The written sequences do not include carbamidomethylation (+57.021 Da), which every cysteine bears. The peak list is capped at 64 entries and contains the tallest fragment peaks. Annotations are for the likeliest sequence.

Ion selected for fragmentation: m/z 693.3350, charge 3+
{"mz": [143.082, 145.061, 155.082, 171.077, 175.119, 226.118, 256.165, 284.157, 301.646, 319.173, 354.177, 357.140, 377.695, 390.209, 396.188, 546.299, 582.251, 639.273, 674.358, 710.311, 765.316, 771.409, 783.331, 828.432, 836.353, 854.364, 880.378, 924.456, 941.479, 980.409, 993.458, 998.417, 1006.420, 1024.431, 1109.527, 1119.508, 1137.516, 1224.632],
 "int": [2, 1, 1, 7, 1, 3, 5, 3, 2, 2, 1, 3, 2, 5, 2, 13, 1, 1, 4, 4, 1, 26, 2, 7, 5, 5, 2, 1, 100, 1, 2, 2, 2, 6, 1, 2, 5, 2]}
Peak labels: 175.12: y1 +R, 319.17: y3 +GS, 390.21: y4 +A, 546.30: y6 +GV, 674.36: y7 +Q, 771.41: y8 +P, 828.43: y9 +G, 941.48: y10 +P(ox), 1224.63: y13 +P(ox)GI, 145.06: b2 +GS, 783.33: b10, 854.36: b11 +A, 1024.43: b13 +P(ox)G, 1137.52: b14 +I, 377.70: y8-NH3++, 924.46: y10-NH3, 765.32: b10-H2O, 836.35: b11-H2O, 1006.42: b13-H2O, 1119.51: b14-H2O, 1109.53: a14, 143.08: P(ox)G-CO internal, 155.08: PG internal, 171.08: P(ox)G internal, 226.12: PQ internal, 357.14: PGSD internal, 396.19: P(ox)GPQ internal
Candidate peptides:
  GSPGSDGPAGAP(ox)GIP(ox)GPQGVAGSR (0.75)
  another sequence or form (0.25)

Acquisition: Organism(s): Xenopus laevis. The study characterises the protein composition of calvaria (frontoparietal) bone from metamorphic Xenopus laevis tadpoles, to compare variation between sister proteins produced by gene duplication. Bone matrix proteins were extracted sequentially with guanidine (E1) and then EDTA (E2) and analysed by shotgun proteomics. The sample: material: calvaria bone (frontoparietal); time: stage NF60 (metamorphic tadpole). Digestion of the proteins employed trypsin. Spectrometer: Q Exactive HF-X. These are deconvoluted peaks, so an ion of higher charge, the precursor included, can appear at its 1+ m/z.